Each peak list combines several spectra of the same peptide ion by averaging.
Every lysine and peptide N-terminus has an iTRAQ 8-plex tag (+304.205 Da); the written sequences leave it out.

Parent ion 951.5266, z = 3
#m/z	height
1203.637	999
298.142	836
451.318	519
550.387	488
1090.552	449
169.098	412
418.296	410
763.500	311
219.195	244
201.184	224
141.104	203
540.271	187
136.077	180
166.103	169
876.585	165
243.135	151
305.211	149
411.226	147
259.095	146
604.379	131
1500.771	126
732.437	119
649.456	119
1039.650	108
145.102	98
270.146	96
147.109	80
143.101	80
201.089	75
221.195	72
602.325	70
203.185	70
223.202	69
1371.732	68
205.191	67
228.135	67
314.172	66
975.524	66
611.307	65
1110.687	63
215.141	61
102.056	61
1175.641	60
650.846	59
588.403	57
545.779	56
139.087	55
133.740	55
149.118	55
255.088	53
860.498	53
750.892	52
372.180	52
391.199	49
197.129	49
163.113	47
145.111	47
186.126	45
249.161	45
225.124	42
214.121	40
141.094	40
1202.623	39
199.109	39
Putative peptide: IWQQDDLPAELEAYINVVK
Chance of being right: 0.99
Alternatives: none
Theoretical neutral mass: 2851.5581 Da
Matched intensity: 76%
Protein's organism: Escherichia coli
Stretches of unproven order: P8-A9, L11-E12
Fragment annotation: 451.318 -> y1 +K, 550.387 -> y2 +V, 649.456 -> y3 +V, 763.500 -> y4 +N, 876.585 -> y5 +I, 1039.650 -> y6 +Y, 1110.687 -> y7 +A, 418.296 -> b1 +I, 604.379 -> b2 +W, 732.437 -> b3 +Q, 860.498 -> b4 +Q, 975.524 -> b5 +D, 1090.552 -> b6 +D, 1203.637 -> b7 +L, 1371.732 -> b9 +PA, 1500.771 -> b10 +E, 1175.641 -> a7, 141.104 -> PA-CO internal, 169.098 -> PA internal, 186.126 -> NV-CO internal, 201.089 -> AE internal, 214.121 -> NV internal, 215.141 -> EL-CO internal, 225.124 -> EL-H2O internal, 228.135 -> IN internal, 243.135 -> EL internal, 298.142 -> PAE internal, 314.172 -> AEL internal, 372.180 -> ELE internal, 391.199 -> YIN internal, 411.226 -> LPAE internal, 540.271 -> PAELE internal, 611.307 -> PAELEA internal, 102.056 -> imm E, 136.077 -> imm Y, 305.211 -> whole tag

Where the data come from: The sample under study is from Escherichia coli. How were the ions fragmented? By HCD.